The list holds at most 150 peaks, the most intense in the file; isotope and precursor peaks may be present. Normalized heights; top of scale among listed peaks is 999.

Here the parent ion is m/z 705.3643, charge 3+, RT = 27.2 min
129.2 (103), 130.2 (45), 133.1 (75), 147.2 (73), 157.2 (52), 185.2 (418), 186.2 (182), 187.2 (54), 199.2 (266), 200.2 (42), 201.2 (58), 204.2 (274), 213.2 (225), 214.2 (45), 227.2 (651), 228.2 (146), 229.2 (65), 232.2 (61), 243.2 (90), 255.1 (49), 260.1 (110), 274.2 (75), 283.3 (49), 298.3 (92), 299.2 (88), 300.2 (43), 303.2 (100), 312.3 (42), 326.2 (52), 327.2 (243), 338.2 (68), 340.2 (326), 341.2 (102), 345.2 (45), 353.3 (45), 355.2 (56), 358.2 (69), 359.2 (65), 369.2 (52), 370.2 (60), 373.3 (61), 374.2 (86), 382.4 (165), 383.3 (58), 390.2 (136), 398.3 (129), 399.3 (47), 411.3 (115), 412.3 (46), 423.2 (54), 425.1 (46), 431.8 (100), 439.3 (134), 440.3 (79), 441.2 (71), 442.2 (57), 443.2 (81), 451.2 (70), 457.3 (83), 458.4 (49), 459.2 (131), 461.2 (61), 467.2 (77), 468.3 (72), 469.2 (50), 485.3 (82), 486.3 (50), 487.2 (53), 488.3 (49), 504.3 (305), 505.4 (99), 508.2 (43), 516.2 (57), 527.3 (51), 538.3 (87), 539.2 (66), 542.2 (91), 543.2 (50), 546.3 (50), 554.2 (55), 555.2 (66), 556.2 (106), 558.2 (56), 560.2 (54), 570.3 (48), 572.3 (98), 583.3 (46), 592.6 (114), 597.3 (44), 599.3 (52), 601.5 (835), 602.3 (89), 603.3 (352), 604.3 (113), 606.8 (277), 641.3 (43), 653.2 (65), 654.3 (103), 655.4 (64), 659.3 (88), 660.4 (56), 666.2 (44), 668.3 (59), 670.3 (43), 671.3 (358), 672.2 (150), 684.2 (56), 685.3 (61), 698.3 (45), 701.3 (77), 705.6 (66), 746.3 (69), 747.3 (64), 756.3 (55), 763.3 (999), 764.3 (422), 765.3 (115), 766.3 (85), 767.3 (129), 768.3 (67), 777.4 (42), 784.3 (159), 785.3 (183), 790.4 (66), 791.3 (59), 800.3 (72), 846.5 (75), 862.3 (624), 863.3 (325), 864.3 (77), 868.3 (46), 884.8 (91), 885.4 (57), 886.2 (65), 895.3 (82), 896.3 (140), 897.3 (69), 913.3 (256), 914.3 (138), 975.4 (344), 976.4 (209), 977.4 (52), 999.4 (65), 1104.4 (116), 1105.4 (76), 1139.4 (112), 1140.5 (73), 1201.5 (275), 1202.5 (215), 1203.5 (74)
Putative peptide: VLNASADIEPELVC[+57.0215]VNSVGK - confident
Mods: carbamidomethylation on C14
Theoretical neutral mass: 2113.0725 Da
Mass error: -0.7 ppm
Matched intensity: 49%
Bond coverage: 15 of 19
Observed mass: 2113.071 Da
Order not fixed by the main ion series: V1-L2, N3-A4, V18-K20
Fragment annotation: a2 = 185.2, b2 = 213.2, y3 = 303.2, y4 = 390.2, b4 = 398.3, b4 iso1 = 399.3, y8 2+ = 431.8, b9 2+ or a5 = 457.3, b5 = 485.3, y5 = 504.3, y5 iso1 = 505.4, b6-H2O = 538.3, b6 = 556.2, y11 2+ = 601.5, y6 = 603.3, y6 iso1 = 604.3, b7-H2O = 653.2, b7-NH3 = 654.3, b7 = 671.3, b7 iso1 = 672.2, y7-NH3 = 746.3, y7 = 763.3, y7 iso1 = 764.3, b8-NH3 = 767.3, b8-NH3 iso1 = 768.3, b8 = 784.3, y8 = 862.3, y8 iso1 = 863.3, b9-H2O = 895.3, b9-NH3 = 896.3, b9 = 913.3, b9 iso1 = 914.3, y9 = 975.4, y9 iso1 = 976.4, y10 = 1104.4, y10 iso1 = 1105.4, b11 = 1139.4, b11 iso1 = 1140.5, y11 = 1201.5, y11 iso1 = 1202.5

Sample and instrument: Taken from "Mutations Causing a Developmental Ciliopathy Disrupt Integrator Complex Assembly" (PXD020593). Species listed for the study: Drosophila melanogaster and Homo sapiens. Nuclear extracts, anti-FLAG agarose immunoprecipitation, S-Trap digestion with trypsin; nanoLC-MS/MS on C18 PepMap column, Orbitrap Fusion, positive mode top-speed DDA with ion-trap CID MS/MS, label free. Protease: trypsin. MS instrument: Orbitrap Fusion. MS2 resolution: low (0.5 m/z tolerance).